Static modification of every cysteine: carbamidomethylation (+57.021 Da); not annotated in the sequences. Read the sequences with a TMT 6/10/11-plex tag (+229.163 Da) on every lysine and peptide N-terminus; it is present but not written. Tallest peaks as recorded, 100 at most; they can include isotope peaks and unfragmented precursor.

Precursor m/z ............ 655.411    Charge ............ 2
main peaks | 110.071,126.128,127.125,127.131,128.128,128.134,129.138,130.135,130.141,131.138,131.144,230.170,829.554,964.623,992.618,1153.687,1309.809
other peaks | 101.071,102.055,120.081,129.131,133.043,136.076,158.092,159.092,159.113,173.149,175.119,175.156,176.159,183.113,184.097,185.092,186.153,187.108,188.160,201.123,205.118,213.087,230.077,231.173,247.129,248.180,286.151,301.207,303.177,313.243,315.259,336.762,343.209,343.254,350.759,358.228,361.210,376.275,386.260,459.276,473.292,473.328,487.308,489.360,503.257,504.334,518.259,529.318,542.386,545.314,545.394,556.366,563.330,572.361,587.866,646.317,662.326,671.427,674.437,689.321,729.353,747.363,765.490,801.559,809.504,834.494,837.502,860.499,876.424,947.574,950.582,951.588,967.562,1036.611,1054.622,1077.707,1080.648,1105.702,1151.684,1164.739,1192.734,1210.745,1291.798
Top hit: LKEYLSV
Estimated probability: 0.90
Runners-up: none
Chemical formula: C56[13C]8H106N10[15N]2O16
Backbone bonds with an ion: 5 of 6
Organism: Homo sapiens
Order not shown by the fragments: K2-E3
Peak assignments: y2 +SV 205.12, y6 967.56, b1 +L 343.25, b3 +KE 829.55, b4 +Y 992.62, b5 +L 1105.70, b6 +S 1192.73, y2-H2O 187.11, b6-H2O++ 587.87, a1 315.26, a3 801.56, a4 964.62, a5 1077.71, a6 1164.74, p 1309.81, E immonium 102.06, Y immonium 136.08, intact tag 230.17, reporter ion 126.13, reporter ion 127.13, reporter ion 127.13, reporter ion 128.13, reporter ion 128.13, reporter ion 129.13, reporter ion 129.14, reporter ion 130.14, reporter ion 130.14, reporter ion 131.14, reporter ion 131.14, intact tag isotope 231.17

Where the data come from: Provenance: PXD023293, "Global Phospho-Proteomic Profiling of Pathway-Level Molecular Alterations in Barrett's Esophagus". Sample: Homo sapiens. Conditions of this sample: material: esophageal biopsy; multiplexed: Barrett's esophagus, paired adjacent normal and non-Barrett's control biopsies. The digestion used trypsin. The mass spectrometer was Q Exactive HF-X. These are deconvoluted peaks, so an ion of higher charge, the precursor included, can appear at its 1+ m/z.